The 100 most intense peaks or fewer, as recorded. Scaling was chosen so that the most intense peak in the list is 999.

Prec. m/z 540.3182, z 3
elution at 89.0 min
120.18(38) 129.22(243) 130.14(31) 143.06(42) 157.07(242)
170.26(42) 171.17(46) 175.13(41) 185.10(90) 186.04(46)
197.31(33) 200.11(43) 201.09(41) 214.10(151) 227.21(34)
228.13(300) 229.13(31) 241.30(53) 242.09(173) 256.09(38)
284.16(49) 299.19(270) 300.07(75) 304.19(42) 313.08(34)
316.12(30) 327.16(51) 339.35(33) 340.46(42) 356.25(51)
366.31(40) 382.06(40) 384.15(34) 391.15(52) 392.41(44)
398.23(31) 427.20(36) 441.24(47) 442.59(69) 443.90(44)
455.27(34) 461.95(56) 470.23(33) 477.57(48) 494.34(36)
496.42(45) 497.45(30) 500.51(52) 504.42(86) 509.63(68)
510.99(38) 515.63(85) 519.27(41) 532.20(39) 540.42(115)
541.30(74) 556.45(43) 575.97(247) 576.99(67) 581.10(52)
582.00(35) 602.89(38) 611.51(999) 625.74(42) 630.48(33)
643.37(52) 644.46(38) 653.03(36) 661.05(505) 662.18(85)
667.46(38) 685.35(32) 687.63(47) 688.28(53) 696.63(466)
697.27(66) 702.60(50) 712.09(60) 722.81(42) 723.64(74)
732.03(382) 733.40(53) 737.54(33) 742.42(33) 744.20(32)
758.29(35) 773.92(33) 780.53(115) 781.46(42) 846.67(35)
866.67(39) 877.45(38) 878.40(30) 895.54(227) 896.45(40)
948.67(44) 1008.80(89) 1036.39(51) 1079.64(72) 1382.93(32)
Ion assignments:
  175.13 y1 +R
  643.37 y5
  780.53 y6 +H
  895.54 y7 +D
  1008.80 y8 +I
  1079.64 y9 +A
  575.97 y10(2+) +A
  611.51 y11(2+) +A
  661.05 y12(2+) +V
  696.63 y13(2+) +A
  732.03 y14(2+) +A
  157.07 b1 +[+43.0058]-L
  228.13 b2 +A
  299.19 b3 +A
  398.23 b4 +V
  129.22 a1
  781.46 y6 13C
  896.45 y7 13C
Assignment: [+43.0058]-LAAVAAAIDHKLNIR, very likely, 90%
Modified residues: carbamylation on the N-terminus; Calculated mass: 1617.9315 Da; Precursor mass error: +0.8 ppm; Bonds covered: 11 of 14; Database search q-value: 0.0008; Precursor neutral mass: 1617.933 Da; Residues the ladder does not order: K11-I14

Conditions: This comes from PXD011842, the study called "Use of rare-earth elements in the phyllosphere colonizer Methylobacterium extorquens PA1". The sample was obtained from Methylorubrum extorquens PA1. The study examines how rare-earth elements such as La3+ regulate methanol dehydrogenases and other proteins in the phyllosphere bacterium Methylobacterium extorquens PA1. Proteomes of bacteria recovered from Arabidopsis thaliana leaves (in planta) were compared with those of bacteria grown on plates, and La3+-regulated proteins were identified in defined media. Experimental condition: strain: PA1; material: bacterial cells. The protease used was trypsin. Precursors were fragmented using HCD; instrument: Orbitrap Fusion. The fragment scans are low resolution (about ±0.5 m/z).